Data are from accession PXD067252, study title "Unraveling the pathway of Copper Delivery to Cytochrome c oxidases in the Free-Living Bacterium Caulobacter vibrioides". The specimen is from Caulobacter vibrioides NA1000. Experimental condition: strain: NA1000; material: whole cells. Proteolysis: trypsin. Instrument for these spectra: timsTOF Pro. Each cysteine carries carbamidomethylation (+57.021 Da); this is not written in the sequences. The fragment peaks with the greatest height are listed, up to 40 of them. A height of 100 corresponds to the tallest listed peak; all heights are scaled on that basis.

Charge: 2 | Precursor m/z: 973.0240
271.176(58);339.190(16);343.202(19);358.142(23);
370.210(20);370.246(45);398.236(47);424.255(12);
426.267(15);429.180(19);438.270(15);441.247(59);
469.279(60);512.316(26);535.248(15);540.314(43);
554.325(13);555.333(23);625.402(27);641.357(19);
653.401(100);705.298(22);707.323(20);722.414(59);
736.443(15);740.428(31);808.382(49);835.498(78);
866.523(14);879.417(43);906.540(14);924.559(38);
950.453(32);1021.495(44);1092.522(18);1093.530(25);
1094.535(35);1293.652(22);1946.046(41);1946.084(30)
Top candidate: VAAGVAALSIAAAATTASADSR - more likely than not, 70% or VAAGVAALSLAAAATTASADSR - less likely, 30%
Leucine and isoleucine cannot be told apart here.
Explained peaks (best match): a5 370.246, b5 398.236, b6 469.279, a7 512.316, y5 535.248, b7 540.314, a8 625.402, b8 653.401, y7 707.323, b9-H2O 722.414, b9 740.428, y8 808.382, b10-H2O 835.498, y9 879.417, b11-H2O 906.540, b11 924.559, y10 950.453, y11 1021.495, y12 1092.522, y12 iso1 1093.530